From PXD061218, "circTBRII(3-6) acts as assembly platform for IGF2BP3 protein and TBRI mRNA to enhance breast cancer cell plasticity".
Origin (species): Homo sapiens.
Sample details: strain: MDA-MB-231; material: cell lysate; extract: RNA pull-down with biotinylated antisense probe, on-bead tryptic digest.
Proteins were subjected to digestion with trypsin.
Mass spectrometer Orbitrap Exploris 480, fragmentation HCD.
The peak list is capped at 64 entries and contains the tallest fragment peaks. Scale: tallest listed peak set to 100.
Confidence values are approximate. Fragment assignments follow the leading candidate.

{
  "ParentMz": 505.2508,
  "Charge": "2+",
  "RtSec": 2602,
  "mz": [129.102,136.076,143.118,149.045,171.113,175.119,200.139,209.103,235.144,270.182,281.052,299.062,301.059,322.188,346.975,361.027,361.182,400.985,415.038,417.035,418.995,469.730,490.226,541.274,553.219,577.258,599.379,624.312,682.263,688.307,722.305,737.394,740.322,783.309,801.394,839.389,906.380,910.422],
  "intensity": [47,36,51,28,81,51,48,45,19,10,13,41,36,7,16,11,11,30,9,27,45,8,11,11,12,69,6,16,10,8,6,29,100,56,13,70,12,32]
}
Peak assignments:
136.076,Y immonium
143.118,a2
171.113,b2
175.119,y1
270.182,b3
361.182,y3
490.226,y4
577.258,y5
722.305,y6-H2O
740.322,y6
839.389,y7
910.422,y8
Call: VAVYSEADR - 0.99
Modified residues: none; Matched intensity: 47%; Cleavages seen: 7 of 8; From protein: Methylcrotonoyl-CoA carboxylase subunit alpha, mitochondrial (MCCC1, Q96RQ3); Species: Homo sapiens; Cleavage: one end was not made by the enzyme; Order not shown by the fragments: A7-D8